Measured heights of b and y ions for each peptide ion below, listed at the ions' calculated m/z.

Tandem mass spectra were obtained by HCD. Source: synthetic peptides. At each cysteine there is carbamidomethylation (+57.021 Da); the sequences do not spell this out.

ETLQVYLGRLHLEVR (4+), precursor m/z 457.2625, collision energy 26
175.119 13 y1
231.098 7 b2
274.187 15 y2
344.182 4 b3
364.893 17 y9^3
403.230 6 y3
419.247 56 y10^3
452.270 60 y11^3
490.293 46 y8^2
494.956 33 y12^3
516.314 6 y4
532.651 21 y13^3
546.835 87 y9^2
587.335 11 b10^2
628.367 100 y10^2
677.901 51 y11^2
741.931 14 y12^2

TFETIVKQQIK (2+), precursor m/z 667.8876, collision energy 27
147.113 27 y1
249.123 75 b2
260.197 16 y2
372.242 2 y6^2
378.166 35 b3
388.255 7 y3
428.784 2 y7^2
479.214 31 b4
479.308 41 y8^2
516.314 29 y4
538.293 7 b9^2
543.830 70 y9^2
592.298 16 b5
594.835 2 b10^2
617.364 31 y10^2
644.409 57 y5
691.366 9 b6
743.477 100 y6
819.461 1 b7
856.561 42 y7
947.520 8 b8
957.609 68 y8
1075.578 19 b9
1086.652 75 y9
1188.662 12 b10

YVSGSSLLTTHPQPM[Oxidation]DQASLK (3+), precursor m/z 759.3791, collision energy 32
147.113 30 y1
260.197 13 y2
263.139 64 b2
347.229 19 y3
350.171 9 b3
418.266 8 y4
546.325 16 y5
634.309 12 y11^2
735.356 28 y13^2
791.898 17 y14^2
848.440 15 y15^2
891.956 12 y16^2
905.440 40 y8
963.983 16 y18^2
1007.499 100 y19^2
1130.551 69 y10
1469.705 10 y13

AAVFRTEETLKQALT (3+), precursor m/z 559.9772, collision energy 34
120.066 100 y1
143.081 67 b2
233.150 9 y2
242.150 17 b3
432.245 4 y4
545.319 9 b5
559.796 8 b10^2
560.340 22 y5
567.306 17 y10^2
623.843 6 b11^2
645.357 22 y11^2
646.367 6 b6
673.424 4 y6
687.872 38 b12^2
718.891 22 y12^2
723.391 65 b13^2
768.425 23 y13^2
774.472 5 y7
775.410 15 b7
779.933 4 b14^2
803.944 5 y14^2
904.452 24 b8
1005.500 31 b9
1118.584 47 b10
1133.605 3 y10
1246.679 13 b11

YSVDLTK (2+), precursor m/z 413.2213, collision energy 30
147.113 11 y1
248.160 34 y2
251.103 14 b2
288.174 1 y5^2
361.245 20 y3
465.198 2 b4
476.271 29 y4
575.340 45 y5
662.372 100 y6

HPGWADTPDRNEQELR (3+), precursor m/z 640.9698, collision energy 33
175.119 35 y1
235.119 84 b2
288.203 36 y2
292.140 5 b3
472.749 19 y7^2
530.263 5 y8^2
578.789 7 y9^2
629.313 100 y10^2
686.826 10 y11^2
722.345 27 y12^2
788.390 15 y6
815.384 25 y13^2
817.353 9 b14^2
843.895 90 y14^2
892.422 83 y15^2

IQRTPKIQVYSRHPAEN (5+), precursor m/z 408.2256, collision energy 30
133.061 49 y1
242.150 8 b2
242.154 8 b6^3
250.153 2 b4^2
362.727 13 b6^2
398.251 4 b3
419.269 11 b7^2
430.193 6 y4
483.298 13 b8^2
490.956 27 b12^3
532.832 9 b9^2
536.642 100 b13^3
592.672 12 b15^3
614.364 3 b10^2
724.446 16 b6
735.931 35 b12^2
804.460 7 b13^2
837.531 3 b7